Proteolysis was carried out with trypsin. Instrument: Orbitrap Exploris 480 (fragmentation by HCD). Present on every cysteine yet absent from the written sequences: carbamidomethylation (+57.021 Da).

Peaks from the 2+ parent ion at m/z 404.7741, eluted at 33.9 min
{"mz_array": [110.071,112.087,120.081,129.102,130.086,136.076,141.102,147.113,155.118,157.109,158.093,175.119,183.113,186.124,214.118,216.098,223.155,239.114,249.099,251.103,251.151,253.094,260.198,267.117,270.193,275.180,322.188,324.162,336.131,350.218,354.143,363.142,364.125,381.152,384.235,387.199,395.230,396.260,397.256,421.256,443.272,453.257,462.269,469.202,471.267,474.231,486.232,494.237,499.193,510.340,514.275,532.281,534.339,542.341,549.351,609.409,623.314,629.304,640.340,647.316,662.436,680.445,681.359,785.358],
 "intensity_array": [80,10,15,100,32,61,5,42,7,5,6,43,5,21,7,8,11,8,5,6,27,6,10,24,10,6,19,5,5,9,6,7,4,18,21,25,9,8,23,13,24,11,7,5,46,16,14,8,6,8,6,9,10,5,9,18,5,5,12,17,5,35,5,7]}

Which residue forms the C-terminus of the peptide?
K (lysine).

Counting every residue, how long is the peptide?
7 residues.

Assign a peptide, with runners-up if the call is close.
1) KAVIHLK 0.99

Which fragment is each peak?
immonium H = 110.07, y1-H2O+ = 129.10, y1-NH3+ = 130.09, y1+ = 147.11, b2-NH3+ = 183.11, y2+ = 260.20, b5++ = 275.18, int. VIH = 350.22, p-NH3++ = 396.26, y3+ = 397.26, int. AVIH = 421.26, y4+ = 510.34, b5+ = 549.35, y5+ = 609.41, b6+ = 662.44, y6+ = 680.45

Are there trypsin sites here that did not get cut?
1, namely after K1.